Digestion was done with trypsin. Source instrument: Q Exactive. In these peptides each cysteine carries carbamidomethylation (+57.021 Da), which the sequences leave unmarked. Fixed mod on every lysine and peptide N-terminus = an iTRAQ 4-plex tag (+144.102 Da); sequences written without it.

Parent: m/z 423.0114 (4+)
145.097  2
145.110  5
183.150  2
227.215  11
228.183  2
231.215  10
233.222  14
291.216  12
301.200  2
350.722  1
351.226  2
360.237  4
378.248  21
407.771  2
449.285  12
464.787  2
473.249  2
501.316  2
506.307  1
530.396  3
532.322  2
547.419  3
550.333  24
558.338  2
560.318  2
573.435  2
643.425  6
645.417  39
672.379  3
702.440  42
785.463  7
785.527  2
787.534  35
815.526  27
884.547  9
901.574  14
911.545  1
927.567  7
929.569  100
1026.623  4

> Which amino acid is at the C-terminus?
Lysine [K].

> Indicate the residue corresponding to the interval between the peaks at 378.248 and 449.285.
The separation is 71.037, consistent with alanine (A) at residue mass 71.037.

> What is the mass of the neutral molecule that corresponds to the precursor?
The m/z less the proton mass (1.00728), all multiplied by 4, is 1688.016 Da.

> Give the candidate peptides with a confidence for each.
  LKDGINPLTASK - 99%

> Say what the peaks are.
{"intact tag": 145.110, "y1": 291.216, "y2-H2O": 360.237, "y2": 378.248, "y3": 449.285, "b2": 530.396, "y4-H2O": 532.322, "y4": 550.333, "internal KDGI": 558.338, "b3": 645.417, "b4": 702.440, "a5": 787.534, "b5": 815.526, "a6": 901.574, "b6": 929.569, "b7": 1026.623}

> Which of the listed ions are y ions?
y1, y2, y3 and y4.

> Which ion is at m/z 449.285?
The peak at m/z 449.285 is the ion y3, which here means the last 3 residues (ASK), charge 1+.

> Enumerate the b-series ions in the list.
b2, b3, b4, b5, b6 and b7.